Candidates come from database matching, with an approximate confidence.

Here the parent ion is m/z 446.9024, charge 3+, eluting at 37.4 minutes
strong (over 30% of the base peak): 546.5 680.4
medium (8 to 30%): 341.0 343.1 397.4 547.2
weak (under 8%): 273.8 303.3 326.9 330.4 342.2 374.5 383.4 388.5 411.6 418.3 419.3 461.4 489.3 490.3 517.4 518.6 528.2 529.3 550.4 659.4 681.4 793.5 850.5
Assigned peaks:
273.8 → y5++
303.3 → y2
330.4 → y6++
341.0 → b3++
374.5 → a1
388.5 → b4-H2O++
397.4 → b4++
418.3 → y3
419.3 → y3 M+1
461.4 → b6++
489.3 → y4
490.3 → y4 M+1
517.4 → b2
546.5 → y5
659.4 → y6
680.4 → b3
681.4 → b3 M+1
793.5 → b4
850.5 → b5
First choice: [iTRAQ8plex]-PDYLGADQR, probability 99%
Chemical formula: C51[13C]7H91N16[15N]O19
Error: -2.1 ppm
Intensity explained: 84%
Bonds covered: 6 of 8
Observed mass: 1337.685 Da
Order not fixed by the main ion series: P1-D2, Q8-R9

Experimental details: Species of origin: Rattus rattus. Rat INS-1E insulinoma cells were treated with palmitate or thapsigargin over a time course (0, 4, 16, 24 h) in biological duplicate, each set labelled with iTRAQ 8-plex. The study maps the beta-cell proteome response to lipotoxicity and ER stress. Sample details: material: INS-1E insulinoma cells; strain: INS-1E. The digest was prepared with trypsin. Run on LTQ Orbitrap Velos, fragmented with CID. Fragment m/z values are accurate only to about 0.5.